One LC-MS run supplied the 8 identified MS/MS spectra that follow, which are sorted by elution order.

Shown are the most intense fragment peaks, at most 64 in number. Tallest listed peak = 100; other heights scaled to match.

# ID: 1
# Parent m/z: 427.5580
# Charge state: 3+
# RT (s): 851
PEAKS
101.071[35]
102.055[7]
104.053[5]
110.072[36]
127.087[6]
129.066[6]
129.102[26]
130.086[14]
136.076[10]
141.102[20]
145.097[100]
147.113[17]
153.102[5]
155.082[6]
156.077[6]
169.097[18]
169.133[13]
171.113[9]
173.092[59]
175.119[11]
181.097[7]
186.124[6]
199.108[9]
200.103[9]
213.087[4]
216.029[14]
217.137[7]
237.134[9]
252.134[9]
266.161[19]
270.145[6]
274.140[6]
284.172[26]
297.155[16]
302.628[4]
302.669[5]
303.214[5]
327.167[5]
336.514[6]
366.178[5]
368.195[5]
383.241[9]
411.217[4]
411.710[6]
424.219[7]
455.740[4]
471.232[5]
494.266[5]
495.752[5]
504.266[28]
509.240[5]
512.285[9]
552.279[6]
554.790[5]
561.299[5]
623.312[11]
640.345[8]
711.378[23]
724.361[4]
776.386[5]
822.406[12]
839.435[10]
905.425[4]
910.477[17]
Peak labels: [(147.113, "y1"), (284.172, "y2"), (383.241, "y3"), (512.285, "y4"), (640.345, "y5"), (711.378, "y6"), (839.435, "y7"), (910.477, "y8"), (455.740, "y8 2+"), (504.266, "y9 2+"), (336.514, "y9 3+"), (554.790, "y10 2+"), (173.092, "b2"), (274.140, "b3"), (129.102, "y1-H2O"), (130.086, "y1-NH3"), (266.161, "y2-H2O"), (494.266, "y4-H2O"), (822.406, "y7-NH3"), (411.217, "y7-H2O 2+"), (411.710, "y7-NH3 2+"), (495.752, "y9-NH3 2+"), (155.082, "b2-H2O"), (424.219, "b5-H2O"), (552.279, "b6-H2O"), (623.312, "b7-H2O"), (145.097, "a2"), (141.102, "int PA-CO"), (169.097, "int PA"), (171.113, "int TP-CO"), (181.097, "int TP-H2O"), (199.108, "int TP"), (200.103, "int AQ"), (237.134, "int VH"), (252.134, "int ATP-H2O"), (270.145, "int ATP"), (297.155, "int PAQ"), (366.178, "int EVH"), (368.195, "int PAQA"), (101.071, "imm(Q)"), (102.055, "imm(E)"), (110.072, "imm(H)")]
Match: TATPAQAQEVHK
P(correct): 99%
Other candidates: none close
Intensity explained: 82%
Protein's organism: Echinococcus multilocularis

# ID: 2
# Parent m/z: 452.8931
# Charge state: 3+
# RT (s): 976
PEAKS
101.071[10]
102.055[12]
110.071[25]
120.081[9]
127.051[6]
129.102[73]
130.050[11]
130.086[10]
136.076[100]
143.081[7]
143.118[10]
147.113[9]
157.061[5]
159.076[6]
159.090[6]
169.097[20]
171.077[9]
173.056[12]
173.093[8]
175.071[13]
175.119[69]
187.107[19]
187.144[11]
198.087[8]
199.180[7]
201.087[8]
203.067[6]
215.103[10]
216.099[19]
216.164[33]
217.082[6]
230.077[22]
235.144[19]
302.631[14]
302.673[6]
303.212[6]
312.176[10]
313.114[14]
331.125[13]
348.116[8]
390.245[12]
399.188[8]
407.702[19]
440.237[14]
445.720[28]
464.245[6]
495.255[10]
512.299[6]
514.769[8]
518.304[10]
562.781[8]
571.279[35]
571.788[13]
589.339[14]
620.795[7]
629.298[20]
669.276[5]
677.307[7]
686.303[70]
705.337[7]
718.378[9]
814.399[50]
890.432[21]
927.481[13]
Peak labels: [(175.119, "y1"), (312.176, "y2"), (440.237, "y3"), (571.279, "y4"), (686.303, "y5"), (814.399, "y6"), (407.702, "y6 2+"), (927.481, "y7"), (464.245, "y7 2+"), (514.769, "y8 2+"), (571.788, "y9 2+"), (629.298, "y10 2+"), (215.103, "b2"), (669.276, "y5-NH3"), (399.188, "y6-NH3 2+"), (562.781, "y9-H2O 2+"), (620.795, "y10-NH3 2+"), (187.107, "a2"), (313.114, "int DNT-H2O"), (331.125, "int DNT"), (101.071, "imm(Q)"), (110.071, "imm(H)")]
Match: VDNTLKDMQHR
P(correct): 99%
Other candidates: none close
Intensity explained: 42%

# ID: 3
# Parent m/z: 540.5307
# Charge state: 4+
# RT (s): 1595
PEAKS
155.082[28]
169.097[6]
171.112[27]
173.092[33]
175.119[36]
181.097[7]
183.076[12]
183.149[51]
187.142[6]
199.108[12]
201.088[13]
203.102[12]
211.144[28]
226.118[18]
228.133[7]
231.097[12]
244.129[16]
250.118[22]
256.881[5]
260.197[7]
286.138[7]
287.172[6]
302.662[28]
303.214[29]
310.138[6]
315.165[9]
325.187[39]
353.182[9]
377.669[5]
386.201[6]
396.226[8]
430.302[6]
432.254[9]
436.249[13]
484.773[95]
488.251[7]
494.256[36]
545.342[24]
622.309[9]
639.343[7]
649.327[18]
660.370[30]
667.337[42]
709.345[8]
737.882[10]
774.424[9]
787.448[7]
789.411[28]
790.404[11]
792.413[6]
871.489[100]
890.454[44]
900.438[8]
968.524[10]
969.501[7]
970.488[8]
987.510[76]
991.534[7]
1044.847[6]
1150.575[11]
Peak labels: [(175.119, "y1"), (303.214, "y2"), (432.254, "y3"), (545.342, "y4"), (660.370, "y5"), (789.411, "y6"), (890.454, "y7"), (987.510, "y8"), (494.256, "y8 2+"), (1150.575, "y9"), (737.882, "y12 2+"), (201.088, "b2"), (386.201, "y6-H2O 2+"), (969.501, "y8-H2O"), (970.488, "y8-NH3"), (183.076, "b2-H2O"), (353.182, "b4-H2O"), (667.337, "b7-H2O"), (173.092, "a2"), (244.129, "a3"), (169.097, "int AP"), (171.112, "int AV"), (181.097, "int PT-H2O"), (183.149, "int PL-CO"), (199.108, "int PT"), (203.102, "int TE-CO"), (211.144, "int PL"), (228.133, "int LN"), (231.097, "int TE"), (286.138, "int AVD"), (315.165, "int DKA"), (325.187, "int PLN"), (396.226, "int APLN"), (488.251, "int PLNY")]
Match: EAAVDKAPLNYPTEDLEKR
P(correct): 99%
Other candidates: none close
Intensity explained: 61%
Protein's organism: Echinococcus multilocularis

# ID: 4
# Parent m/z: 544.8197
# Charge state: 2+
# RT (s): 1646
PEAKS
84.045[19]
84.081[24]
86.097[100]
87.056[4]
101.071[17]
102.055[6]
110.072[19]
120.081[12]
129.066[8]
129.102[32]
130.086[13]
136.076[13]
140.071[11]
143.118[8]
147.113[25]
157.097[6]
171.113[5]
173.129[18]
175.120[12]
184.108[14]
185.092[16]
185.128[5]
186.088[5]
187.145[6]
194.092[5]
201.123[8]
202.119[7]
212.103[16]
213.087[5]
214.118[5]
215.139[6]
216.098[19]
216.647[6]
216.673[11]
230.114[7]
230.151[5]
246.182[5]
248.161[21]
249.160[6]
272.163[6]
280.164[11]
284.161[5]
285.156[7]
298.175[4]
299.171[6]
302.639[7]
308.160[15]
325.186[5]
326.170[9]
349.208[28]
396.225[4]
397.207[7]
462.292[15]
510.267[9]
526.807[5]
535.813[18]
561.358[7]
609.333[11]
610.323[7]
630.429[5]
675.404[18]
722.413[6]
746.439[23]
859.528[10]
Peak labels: [(147.113, "y1"), (248.161, "y2"), (349.208, "y3"), (462.292, "y4"), (561.358, "y5"), (675.404, "y6"), (746.439, "y7"), (859.528, "y8"), (230.114, "b2"), (129.102, "y1-H2O"), (130.086, "y1-NH3"), (230.151, "y2-H2O"), (212.103, "b2-H2O"), (213.087, "b2-NH3"), (325.186, "b3-H2O"), (326.170, "b3-NH3"), (396.225, "b4-H2O"), (397.207, "b4-NH3"), (510.267, "b5-H2O"), (609.333, "b6-H2O"), (610.323, "b6-NH3"), (722.413, "b7-H2O"), (101.071, "a1"), (202.119, "a2"), (535.813, "parent-H2O 2+"), (185.128, "int LA"), (186.088, "int AN"), (187.145, "int TL-CO"), (214.118, "int NV"), (215.139, "int TL"), (285.156, "int ANV"), (299.171, "int LAN"), (84.045, "imm(Q-NH3)"), (84.081, "imm(K-NH3)"), (86.097, "imm(L/I)"), (87.056, "imm(N)")]
Match: QTLANVLTTK
P(correct): 99%
Other candidates: none close
Intensity explained: 66%
Protein's organism: Echinococcus multilocularis

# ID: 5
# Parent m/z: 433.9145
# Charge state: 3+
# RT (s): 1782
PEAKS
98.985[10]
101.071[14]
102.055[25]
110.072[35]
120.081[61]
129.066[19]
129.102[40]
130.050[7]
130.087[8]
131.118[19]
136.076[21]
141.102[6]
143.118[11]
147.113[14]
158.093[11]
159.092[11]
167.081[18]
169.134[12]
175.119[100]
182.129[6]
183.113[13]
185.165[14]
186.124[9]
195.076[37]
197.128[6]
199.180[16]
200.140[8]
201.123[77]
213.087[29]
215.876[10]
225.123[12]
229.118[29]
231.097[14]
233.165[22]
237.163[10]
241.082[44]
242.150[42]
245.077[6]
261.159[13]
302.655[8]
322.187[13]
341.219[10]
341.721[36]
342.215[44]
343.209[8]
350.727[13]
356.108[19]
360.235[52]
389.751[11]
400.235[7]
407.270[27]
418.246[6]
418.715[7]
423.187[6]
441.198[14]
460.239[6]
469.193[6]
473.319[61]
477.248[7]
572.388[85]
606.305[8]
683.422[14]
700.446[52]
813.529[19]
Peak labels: [(175.119, "y1"), (360.235, "y3"), (473.319, "y4"), (237.163, "y4 2+"), (572.388, "y5"), (700.446, "y6"), (350.727, "y6 2+"), (813.529, "y7"), (407.270, "y7 2+"), (158.093, "y1-NH3"), (343.209, "y3-NH3"), (683.422, "y6-NH3"), (342.215, "y6-NH3 2+"), (241.082, "b2-H2O"), (356.108, "b3-H2O"), (469.193, "b4-H2O"), (102.055, "a1"), (231.097, "a2"), (186.124, "int GK"), (201.123, "int DI-CO"), (229.118, "int DI"), (242.150, "int IQ"), (245.077, "int ED"), (341.219, "int IQV"), (101.071, "imm(Q)")]
Match: EEDIIQVIGKR
P(correct): 99%
Other candidates: none close
Intensity explained: 57%
Protein's organism: Echinococcus multilocularis

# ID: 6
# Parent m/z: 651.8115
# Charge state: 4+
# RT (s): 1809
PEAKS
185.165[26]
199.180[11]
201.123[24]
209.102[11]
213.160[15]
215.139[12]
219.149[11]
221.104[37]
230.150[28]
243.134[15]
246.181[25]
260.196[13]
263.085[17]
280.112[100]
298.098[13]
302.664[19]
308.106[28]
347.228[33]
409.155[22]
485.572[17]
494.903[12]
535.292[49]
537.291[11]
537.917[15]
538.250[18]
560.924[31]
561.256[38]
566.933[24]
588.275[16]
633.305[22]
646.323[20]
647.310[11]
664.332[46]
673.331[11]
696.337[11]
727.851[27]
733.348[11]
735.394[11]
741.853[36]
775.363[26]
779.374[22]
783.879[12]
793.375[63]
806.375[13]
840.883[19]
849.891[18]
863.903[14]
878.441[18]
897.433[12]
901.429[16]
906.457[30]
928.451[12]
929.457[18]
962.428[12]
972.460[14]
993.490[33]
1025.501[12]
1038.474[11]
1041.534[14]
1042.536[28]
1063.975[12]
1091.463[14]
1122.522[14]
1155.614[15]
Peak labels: [(246.181, "y2"), (347.228, "y3"), (535.292, "y5"), (664.332, "y6"), (793.375, "y7"), (906.457, "y8"), (993.490, "y9"), (1122.522, "y10"), (783.879, "y14 2+"), (863.903, "y15 2+"), (308.106, "b2"), (409.155, "b3"), (779.374, "b6"), (878.441, "b7"), (1038.474, "b8"), (588.275, "b9 2+"), (741.853, "b12 2+"), (494.903, "b12 3+"), (806.375, "b13 2+"), (537.917, "b13 3+"), (849.891, "b14 2+"), (566.933, "b14 3+"), (1063.975, "b18 2+"), (646.323, "y6-H2O"), (775.363, "y7-H2O"), (1025.501, "y18-H2O 2+"), (633.305, "b5-NH3"), (840.883, "b14-H2O 2+"), (897.433, "b15-H2O 2+"), (962.428, "b16-NH3 2+"), (280.112, "a2"), (647.310, "parent-H2O 4+"), (201.123, "int SL"), (215.139, "int LE-CO"), (230.150, "int TK"), (243.134, "int LE"), (298.098, "int C(cam)H"), (538.250, "b13 3+ isotope")]
Match: C(cam)FTKLEVC(cam)HLGHESLEEGMTVK
P(correct): 99%
Other candidates: none close
Intensity explained: 66%
Protein's organism: Echinococcus multilocularis

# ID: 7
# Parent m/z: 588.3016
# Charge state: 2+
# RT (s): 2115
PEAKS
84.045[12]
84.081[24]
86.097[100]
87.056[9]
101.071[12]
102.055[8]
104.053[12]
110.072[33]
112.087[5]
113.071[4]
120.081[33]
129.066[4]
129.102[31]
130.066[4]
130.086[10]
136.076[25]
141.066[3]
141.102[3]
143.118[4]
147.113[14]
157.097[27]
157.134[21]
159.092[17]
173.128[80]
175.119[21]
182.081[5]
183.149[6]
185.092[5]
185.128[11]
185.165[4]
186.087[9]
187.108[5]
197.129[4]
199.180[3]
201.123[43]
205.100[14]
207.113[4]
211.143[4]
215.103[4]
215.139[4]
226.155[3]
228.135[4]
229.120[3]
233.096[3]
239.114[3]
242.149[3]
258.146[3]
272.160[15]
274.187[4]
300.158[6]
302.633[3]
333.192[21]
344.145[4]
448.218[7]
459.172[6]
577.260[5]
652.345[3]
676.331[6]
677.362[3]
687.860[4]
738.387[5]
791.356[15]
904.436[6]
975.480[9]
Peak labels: [(147.113, "y1"), (333.192, "y2"), (448.218, "y3"), (577.260, "y4"), (676.331, "y5"), (791.356, "y6"), (904.436, "y7"), (975.480, "y8"), (201.123, "b2"), (272.160, "b3"), (129.102, "y1-H2O"), (130.086, "y1-NH3"), (173.128, "a2"), (157.134, "int LA-CO"), (185.128, "int LA"), (187.108, "int DV-CO"), (215.103, "int DV"), (229.120, "int ID"), (300.158, "int AID"), (344.145, "int DVE"), (459.172, "int DVED"), (84.045, "imm(E-H2O)"), (84.081, "imm(K-NH3)"), (86.097, "imm(L/I)"), (102.055, "imm(E)"), (159.092, "imm(W)")]
Match: SLAIDVEDWK
P(correct): 99%
Other candidates: none close
Intensity explained: 62%
Protein's organism: Echinococcus multilocularis

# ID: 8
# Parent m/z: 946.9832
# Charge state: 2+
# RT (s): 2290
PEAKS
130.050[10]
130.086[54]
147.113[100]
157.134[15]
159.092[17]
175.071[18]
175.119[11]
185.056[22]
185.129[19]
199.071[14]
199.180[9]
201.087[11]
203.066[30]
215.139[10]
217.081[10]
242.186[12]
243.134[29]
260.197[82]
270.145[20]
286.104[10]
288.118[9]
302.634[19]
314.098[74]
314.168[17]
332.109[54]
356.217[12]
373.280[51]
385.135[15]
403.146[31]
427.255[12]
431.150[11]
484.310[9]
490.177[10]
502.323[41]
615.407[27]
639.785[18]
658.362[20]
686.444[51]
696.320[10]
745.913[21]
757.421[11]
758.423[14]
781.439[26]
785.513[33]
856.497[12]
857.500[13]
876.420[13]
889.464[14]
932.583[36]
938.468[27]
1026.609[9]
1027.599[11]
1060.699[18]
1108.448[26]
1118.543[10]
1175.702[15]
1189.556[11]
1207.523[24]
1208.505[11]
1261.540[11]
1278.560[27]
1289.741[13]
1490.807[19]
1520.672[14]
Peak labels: [(147.113, "y1"), (260.197, "y2"), (373.280, "y3"), (502.323, "y4"), (615.407, "y5"), (686.444, "y6"), (785.513, "y7"), (932.583, "y8"), (1175.702, "y10"), (1289.741, "y11"), (1490.807, "y13"), (745.913, "y13 2+"), (781.439, "y14 2+"), (889.464, "y16 2+"), (203.066, "b2"), (332.109, "b3"), (403.146, "b4"), (490.177, "b5"), (1108.448, "b10"), (1207.523, "b11"), (1278.560, "b12"), (639.785, "b12 2+"), (696.320, "b13 2+"), (1520.672, "b14"), (130.086, "y1-NH3"), (242.186, "y2-H2O"), (484.310, "y4-H2O"), (185.056, "b2-H2O"), (314.098, "b3-H2O"), (385.135, "b4-H2O"), (1261.540, "b12-NH3"), (175.071, "a2"), (938.468, "parent-NH3 2+"), (157.134, "int AL-CO"), (185.129, "int AL"), (199.071, "int SE-H2O"), (201.087, "int EA"), (215.139, "int LE-CO"), (217.081, "int SE"), (243.134, "int LE"), (288.118, "int SEA"), (314.168, "int ALE"), (356.217, "int LEL"), (427.255, "int ALEL"), (431.150, "int SNND")]
Match: DSEASNNDKFVALELLK
P(correct): 99%
Other candidates: none close
Intensity explained: 83%
Protein's organism: Echinococcus multilocularis

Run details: The specimen is from Echinococcus multilocularis. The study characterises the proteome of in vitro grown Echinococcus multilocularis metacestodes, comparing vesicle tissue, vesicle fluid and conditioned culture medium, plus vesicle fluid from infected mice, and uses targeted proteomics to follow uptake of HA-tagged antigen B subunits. The protease here was trypsin. The experiment used HCD for fragmentation.